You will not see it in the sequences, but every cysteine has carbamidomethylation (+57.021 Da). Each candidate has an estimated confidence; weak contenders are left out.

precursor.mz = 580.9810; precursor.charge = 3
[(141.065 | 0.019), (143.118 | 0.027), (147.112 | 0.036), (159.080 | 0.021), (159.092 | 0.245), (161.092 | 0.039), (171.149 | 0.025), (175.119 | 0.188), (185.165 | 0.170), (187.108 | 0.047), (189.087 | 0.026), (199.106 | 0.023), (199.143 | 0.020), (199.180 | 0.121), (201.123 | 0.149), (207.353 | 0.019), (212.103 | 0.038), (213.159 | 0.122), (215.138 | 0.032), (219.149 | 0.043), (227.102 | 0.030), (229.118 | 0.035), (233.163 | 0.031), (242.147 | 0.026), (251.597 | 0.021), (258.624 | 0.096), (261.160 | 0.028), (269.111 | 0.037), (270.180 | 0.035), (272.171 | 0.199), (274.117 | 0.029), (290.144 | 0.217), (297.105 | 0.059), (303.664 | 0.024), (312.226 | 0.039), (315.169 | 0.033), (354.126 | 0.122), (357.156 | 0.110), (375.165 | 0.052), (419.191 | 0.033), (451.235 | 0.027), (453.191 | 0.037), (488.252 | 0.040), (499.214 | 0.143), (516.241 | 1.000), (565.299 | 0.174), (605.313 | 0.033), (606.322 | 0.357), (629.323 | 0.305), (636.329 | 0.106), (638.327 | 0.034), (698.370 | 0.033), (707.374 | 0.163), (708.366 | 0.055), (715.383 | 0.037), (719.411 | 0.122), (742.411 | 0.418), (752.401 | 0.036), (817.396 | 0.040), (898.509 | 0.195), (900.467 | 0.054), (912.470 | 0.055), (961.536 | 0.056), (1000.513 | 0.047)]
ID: TSWLVGAQGVLIPEDR - 99%
Modifications: none | Monoisotopic mass: 1739.9206 Da | Share of listed intensity explained: 58% | Backbone bonds with an ion: 12 of 15 | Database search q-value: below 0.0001 | From protein: RNA methyltransferase (B9G79_04300, A0A1Z3N5U2) | Position in protein: 160-175 | Taxon: Bdellovibrio bacteriovorus | Neutral mass: 1739.921 Da
Peak assignments:
159.09	imm W
161.09	a2
175.12	y1
185.17	int LV-CO
189.09	b2
213.16	int LV
227.10	int PE
258.62	y4++
270.18	int LVG
274.12	int SW
290.14	y2
315.17	y5++
357.16	b3-H2O
375.17	b3
419.19	y3
488.25	b4
499.21	y4-NH3
516.24	y4
629.32	y5
715.38	b7
742.41	y6
898.51	y8
900.47	b9

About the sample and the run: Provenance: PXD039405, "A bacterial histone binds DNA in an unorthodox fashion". Conditions of this sample: organism: Bdellovibrio bacteriovorus; material: cells; extract: whole cell extract; method: Q Exactive, HCD, 120 min gradient. Digestion: trypsin. Peptides were fragmented with HCD.